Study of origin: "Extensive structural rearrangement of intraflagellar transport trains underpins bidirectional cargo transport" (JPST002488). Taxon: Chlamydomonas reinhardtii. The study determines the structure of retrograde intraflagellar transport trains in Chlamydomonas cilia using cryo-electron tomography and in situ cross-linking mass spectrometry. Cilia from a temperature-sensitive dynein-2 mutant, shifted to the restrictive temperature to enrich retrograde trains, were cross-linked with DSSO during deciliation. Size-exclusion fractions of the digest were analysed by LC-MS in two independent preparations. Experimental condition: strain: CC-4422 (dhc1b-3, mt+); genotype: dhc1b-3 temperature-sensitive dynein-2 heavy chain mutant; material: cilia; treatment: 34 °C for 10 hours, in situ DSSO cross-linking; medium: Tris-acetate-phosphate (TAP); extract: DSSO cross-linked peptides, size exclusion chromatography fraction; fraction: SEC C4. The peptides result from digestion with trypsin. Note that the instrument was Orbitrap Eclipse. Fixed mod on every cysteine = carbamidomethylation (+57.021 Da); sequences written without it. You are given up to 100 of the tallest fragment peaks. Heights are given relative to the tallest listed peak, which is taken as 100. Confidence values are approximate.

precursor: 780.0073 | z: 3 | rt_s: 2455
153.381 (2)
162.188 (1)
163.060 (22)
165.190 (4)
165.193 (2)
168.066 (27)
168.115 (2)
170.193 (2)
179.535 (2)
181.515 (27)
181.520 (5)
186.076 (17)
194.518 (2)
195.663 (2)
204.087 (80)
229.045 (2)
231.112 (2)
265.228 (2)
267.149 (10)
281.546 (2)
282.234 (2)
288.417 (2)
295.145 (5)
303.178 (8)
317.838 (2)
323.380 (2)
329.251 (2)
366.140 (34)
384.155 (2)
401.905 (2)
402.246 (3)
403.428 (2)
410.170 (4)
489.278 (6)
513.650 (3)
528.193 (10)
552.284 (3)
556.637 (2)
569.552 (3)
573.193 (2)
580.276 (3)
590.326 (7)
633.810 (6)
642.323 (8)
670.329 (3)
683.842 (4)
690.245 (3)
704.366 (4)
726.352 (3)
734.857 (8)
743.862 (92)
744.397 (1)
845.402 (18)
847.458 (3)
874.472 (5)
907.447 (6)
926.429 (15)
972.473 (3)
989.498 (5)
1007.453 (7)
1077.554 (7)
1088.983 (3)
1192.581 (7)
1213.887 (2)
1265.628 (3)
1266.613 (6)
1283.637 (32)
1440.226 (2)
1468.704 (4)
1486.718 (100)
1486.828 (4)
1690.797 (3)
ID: FFDGLN[+1054.3700]TSVAGR
Confidence: high
Mods: an N-glycan of composition HexNAc2Hex4 on N6
Precursor error: -0.2 ppm
Intensity explained: 73%
Order taken from the database: G4-L5, A10-R12
Matched peaks: y_3 = 303.178; y_4 = 402.246; y_5 = 489.278; y_6 = 590.326; y_7 = 704.366; y_9 = 874.472; y_10 = 989.498; b_2 = 295.145; b_3 = 410.170; b_5 = 580.276; y_10-NH3 = 972.473; a_2 = 267.149; a_5 = 552.284; ox HexNAc-2H2O = 168.066; ox HexNAc-H2O = 186.076; ox HexNAc = 204.087; ox HexHexNAc = 366.140; ox Hex2HexNAc = 528.193; Y0²⁺ = 642.323; Y1²⁺ = 743.862; Y2²⁺ = 845.402; Y3²⁺ = 926.429; Y4²⁺ = 1007.453; Y0 = 1283.637; Y1 = 1486.718